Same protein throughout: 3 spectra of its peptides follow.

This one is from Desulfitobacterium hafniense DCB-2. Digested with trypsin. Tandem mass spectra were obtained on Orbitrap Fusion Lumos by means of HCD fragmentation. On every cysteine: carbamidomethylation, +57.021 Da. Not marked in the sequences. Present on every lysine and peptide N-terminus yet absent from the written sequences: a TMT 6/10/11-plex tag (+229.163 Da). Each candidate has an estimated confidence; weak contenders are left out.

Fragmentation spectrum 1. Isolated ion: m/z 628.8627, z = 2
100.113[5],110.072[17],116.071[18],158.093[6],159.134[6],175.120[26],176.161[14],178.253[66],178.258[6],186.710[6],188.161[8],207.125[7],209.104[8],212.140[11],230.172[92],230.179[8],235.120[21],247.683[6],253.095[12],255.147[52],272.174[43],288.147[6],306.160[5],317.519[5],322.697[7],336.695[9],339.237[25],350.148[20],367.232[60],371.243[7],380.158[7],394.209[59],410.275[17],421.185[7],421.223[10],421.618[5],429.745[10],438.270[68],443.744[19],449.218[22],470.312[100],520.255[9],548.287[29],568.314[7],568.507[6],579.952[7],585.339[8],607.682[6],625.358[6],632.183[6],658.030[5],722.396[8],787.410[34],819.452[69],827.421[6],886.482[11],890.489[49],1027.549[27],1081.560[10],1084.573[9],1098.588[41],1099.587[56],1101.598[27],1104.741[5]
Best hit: HAPHDVVPR
Estimated confidence: 0.99
Peak annotations: 110.07 = H immonium, 158.09 = y(1)-NH3, 175.12 = y(1), 207.13 = internal PH-CO, 230.17 = whole tag, 235.12 = internal PH, 253.10 = internal HD, 255.15 = y(2)-NH3, 272.17 = y(2), 306.16 = internal APH, 336.70 = b(4)(2+), 339.24 = a(1), 350.15 = internal PHD, 367.23 = b(1), 371.24 = y(3), 394.21 = b(5)(2+), 410.28 = a(2), 421.19 = internal APHD, 438.27 = b(2), 443.74 = b(6)(2+), 449.22 = internal PHDV, 470.31 = y(4), 548.29 = internal PHDVV, 568.31 = y(5)-NH3, 585.34 = y(5), 722.40 = y(6), 787.41 = b(5), 819.45 = y(7), 886.48 = b(6), 890.49 = y(8)

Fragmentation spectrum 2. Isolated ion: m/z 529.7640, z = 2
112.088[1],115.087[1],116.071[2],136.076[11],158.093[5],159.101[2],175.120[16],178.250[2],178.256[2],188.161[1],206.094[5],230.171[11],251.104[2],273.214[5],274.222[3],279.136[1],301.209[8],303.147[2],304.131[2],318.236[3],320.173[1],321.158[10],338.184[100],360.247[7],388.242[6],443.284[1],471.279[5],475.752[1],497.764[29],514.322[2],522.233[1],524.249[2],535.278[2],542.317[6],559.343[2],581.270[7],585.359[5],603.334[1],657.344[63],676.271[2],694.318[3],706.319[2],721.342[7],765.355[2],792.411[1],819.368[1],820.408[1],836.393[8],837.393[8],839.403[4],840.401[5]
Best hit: ASM(+15.99)ADYR
Estimated confidence: 0.99
Peak annotations: 112.09 = R-NH3 immonium, 136.08 = Y immonium, 158.09 = y(1)-NH3, 175.12 = y(1), 230.17 = whole tag, 273.21 = a(1), 301.21 = b(1), 320.17 = y(2)-H2O, 321.16 = y(2)-NH3, 338.18 = y(2), 360.25 = a(2), 388.24 = b(2), 471.28 = b(3)-CH4SO, 497.76 = precursor-CH4SO(2+), 524.25 = y(4), 535.28 = b(3), 542.32 = b(4)-CH4SO, 657.34 = b(5)-CH4SO, 694.32 = y(6)-CH4SO, 721.34 = b(5), 820.41 = b(6)-CH4SO

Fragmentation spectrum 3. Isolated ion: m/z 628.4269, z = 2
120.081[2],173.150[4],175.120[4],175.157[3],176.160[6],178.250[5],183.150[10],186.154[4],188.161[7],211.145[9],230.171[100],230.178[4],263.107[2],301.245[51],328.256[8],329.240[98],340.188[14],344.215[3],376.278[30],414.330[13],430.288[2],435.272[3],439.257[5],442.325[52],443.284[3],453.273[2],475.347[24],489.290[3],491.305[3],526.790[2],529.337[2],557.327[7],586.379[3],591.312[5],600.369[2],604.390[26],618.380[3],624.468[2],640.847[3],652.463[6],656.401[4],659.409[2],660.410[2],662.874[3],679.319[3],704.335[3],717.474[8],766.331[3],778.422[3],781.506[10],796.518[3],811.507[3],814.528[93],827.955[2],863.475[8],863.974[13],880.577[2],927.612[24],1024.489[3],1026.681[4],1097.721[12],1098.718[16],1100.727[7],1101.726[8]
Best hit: VIPIEVK
Estimated confidence: 0.99
Peak annotations: 183.15 = internal IP-CO, 211.15 = internal IP, 230.17 = whole tag, 301.25 = a(1), 329.24 = b(1), 340.19 = internal PIE, 376.28 = y(1), 414.33 = a(2), 439.26 = internal PIEV, 442.33 = b(2), 453.27 = internal IPIE, 475.35 = y(2), 586.38 = y(3)-H2O, 604.39 = y(3), 624.47 = a(4), 652.46 = b(4), 717.47 = y(4), 781.51 = b(5), 796.52 = y(5)-H2O, 814.53 = y(5), 880.58 = b(6), 927.61 = y(6)

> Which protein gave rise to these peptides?
ATPase (Dhaf_3692, B8FR21).

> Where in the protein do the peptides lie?
HAPHDVVPR (226-234), VIPIEVK (376-382), ASMADYR (407-413).

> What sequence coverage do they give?
In residues: 23 of 437, or 5%.